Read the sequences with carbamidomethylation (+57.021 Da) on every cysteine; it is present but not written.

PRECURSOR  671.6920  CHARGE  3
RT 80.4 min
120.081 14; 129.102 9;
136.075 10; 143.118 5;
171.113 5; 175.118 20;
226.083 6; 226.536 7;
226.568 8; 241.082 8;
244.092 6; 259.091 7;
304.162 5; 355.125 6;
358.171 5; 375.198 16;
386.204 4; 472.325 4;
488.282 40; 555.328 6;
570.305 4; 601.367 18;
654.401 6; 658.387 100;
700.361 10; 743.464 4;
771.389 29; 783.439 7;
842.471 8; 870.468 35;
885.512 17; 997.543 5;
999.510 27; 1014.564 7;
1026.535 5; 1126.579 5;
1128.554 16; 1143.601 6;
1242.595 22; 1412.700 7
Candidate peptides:
#1 TDVRVEAVEENLGILAER	secure, 99%
Mods: none
Calculated monoisotopic mass: 2012.0538 Da
Precursor mass error: +0.2 ppm
Cleavages seen: 12 of 17
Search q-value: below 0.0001
Organism: Fervidobacterium pennivorans
Specificity: one end was not made by the enzyme
Fragment annotation:
ion	m/z
internal AV-28	143.118
internal AV	171.113
y1	175.118
internal EN-18	226.083
internal EE-18	241.082
internal EN	244.092
internal EE	259.091
y2	304.162
y3-17	358.171
y3	375.198
b7^2	386.204
y4	488.282
y5	601.367
y6	658.387
b6	700.361
a8	842.471
b8	870.468
y8	885.512
b9	999.510
y9	1014.564
y10-17	1126.579
b10	1128.554
y10	1143.601
b11	1242.595
b13	1412.700

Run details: Sample organism: Fervidobacterium pennivorans DSM 9078. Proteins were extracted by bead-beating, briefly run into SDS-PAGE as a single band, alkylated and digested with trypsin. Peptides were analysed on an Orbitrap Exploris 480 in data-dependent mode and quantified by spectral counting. Recorded for this sample: strain: DSM 9078; genome: CP003260. Proteolysis: trypsin. Spectrometer: Orbitrap Exploris 480.